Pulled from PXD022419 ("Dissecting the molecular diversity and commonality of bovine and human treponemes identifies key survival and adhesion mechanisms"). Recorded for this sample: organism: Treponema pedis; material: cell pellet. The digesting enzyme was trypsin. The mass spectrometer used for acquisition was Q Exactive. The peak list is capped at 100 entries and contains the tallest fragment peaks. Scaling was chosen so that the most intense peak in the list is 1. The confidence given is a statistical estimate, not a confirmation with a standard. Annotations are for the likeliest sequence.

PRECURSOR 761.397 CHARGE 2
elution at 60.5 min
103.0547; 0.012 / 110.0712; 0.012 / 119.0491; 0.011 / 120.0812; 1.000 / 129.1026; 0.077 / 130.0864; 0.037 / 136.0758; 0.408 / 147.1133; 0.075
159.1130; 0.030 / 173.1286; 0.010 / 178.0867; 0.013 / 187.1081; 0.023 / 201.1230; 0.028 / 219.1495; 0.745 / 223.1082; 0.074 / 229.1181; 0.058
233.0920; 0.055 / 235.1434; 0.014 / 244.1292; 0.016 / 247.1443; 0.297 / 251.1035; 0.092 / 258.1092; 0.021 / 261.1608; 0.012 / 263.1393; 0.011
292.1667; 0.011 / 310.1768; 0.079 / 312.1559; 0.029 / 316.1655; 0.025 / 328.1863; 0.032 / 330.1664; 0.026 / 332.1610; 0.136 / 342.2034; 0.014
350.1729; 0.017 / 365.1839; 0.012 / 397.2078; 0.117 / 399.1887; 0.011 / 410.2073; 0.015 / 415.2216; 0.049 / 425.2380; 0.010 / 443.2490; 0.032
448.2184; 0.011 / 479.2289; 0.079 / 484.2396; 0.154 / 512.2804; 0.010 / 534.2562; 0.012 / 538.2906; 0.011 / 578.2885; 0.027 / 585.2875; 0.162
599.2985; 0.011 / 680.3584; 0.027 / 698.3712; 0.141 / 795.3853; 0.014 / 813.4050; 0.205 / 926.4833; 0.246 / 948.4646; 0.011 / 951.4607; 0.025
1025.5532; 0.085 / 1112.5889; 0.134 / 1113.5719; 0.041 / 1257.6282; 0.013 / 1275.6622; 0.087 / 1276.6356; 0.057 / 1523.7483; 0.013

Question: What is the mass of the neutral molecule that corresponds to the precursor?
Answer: The calculation (m/z − 1.00728) × 2 returns 1520.779 Da.

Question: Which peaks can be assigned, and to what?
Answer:
ion	m/z
imm. F	120.0812
y1-H2O+	129.1026
y1-NH3+	130.0864
imm. Y	136.0758
y1+	147.1133
internal SV-CO	159.1130
internal SV	187.1081
internal LD-CO	201.1230
a2+	219.1495
internal YS-CO	223.1082
internal LD	229.1181
internal YS-H2O	233.0920
internal VY-CO	235.1434
b2+	247.1443
internal YS	251.1035
internal VY	263.1393
y2-H2O+	292.1667
y2+	310.1768
internal DLT-H2O	312.1559
internal VLD	328.1863
internal DLT	330.1664
internal VYS-H2O	332.1610
internal LDL	342.2034
internal VYS	350.1729
y3+	397.2078
b3+	410.2073
internal SVLD	415.2216
internal LDLT	443.2490
b4-H2O+	479.2289
y4+	484.2396
y5+	585.2875
y6-H2O+	680.3584
y6+	698.3712
y7-H2O+	795.3853
y7+	813.4050
y8+	926.4833
y9+	1025.5532
y10+	1112.5889
y11-H2O+	1257.6282
y11+	1275.6622

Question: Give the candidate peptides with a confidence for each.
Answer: FVYSVLDLTSSYK
Confidence in the match: confident

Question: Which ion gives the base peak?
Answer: m/z 120.0812 is identified as imm. F, representing the immonium ion of phenylalanine.

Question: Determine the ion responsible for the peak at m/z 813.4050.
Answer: The annotation at m/z 813.4050 is y7+, which stands for the last 7 residues (DLTSSYK), charge 1+.

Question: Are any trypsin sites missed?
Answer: Zero.